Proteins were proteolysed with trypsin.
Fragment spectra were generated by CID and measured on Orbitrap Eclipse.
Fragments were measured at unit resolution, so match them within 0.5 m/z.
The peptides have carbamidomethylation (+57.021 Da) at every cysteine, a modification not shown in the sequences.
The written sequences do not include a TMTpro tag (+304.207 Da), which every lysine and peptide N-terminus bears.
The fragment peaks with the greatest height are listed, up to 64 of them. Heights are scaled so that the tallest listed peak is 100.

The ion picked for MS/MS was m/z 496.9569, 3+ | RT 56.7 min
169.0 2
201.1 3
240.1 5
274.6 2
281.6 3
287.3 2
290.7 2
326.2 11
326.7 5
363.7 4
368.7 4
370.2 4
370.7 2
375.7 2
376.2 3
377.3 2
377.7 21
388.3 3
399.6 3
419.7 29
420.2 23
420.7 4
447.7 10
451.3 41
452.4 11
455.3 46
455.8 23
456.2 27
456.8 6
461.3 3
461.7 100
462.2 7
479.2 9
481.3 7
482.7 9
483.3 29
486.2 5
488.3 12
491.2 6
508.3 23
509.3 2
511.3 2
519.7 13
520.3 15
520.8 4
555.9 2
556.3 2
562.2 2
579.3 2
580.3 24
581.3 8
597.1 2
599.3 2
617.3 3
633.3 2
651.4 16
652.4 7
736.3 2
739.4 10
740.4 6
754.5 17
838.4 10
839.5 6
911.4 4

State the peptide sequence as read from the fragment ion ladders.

The precursor has m/z 496.9569 and charge 3+, which gives a neutral mass of 1487.849 Da.

The y ions, taken from the C-terminus, build up from water plus a proton (19.018):
y1 451.3: +432.3 = K(+304.21)
y2 580.3: +129.0 = E
y3 651.4: +71.1 = A
What is left from the last y ion to MH+: 837.5 = a gap consistent with K(+304.21) + T, after taking off the terminal +304.21

b fragments, read from the N-terminus, starting with one proton (1.007):
b1 376.2: +375.2 = A with the terminal +304.21
b? 739.4: +363.2 = a gap of unknown composition
b? 838.4: +99.0 = V
MH+ - H2O - last b ion: 632.4 = a gap of unknown composition

That gives A[363.2]VAEK; these steps do not settle the rest.

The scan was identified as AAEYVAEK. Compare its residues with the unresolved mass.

363.2 = AEY (calculated 363.143)
Total: 1487.848 Da calculated, 1487.849 Da from the precursor.

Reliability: 0.99
Peak labels: y1 +K (451.3) | y2 +E (580.3) | y2++ (290.7) | y3 +A (651.4) | y3++ (326.2) | y4++ +V (375.7) | b1 +A (376.2) | b4 +AEY (739.4) | b4++ (370.2) | b5 +V (838.4) | b5++ (419.7) | b6++ +A (455.3) | b7++ +E (520.3) | y2-H2O (562.2) | y1 isotope (452.4) | y2 isotope (581.3) | y3 isotope (652.4) | b4 isotope (740.4) | b5 isotope (839.5)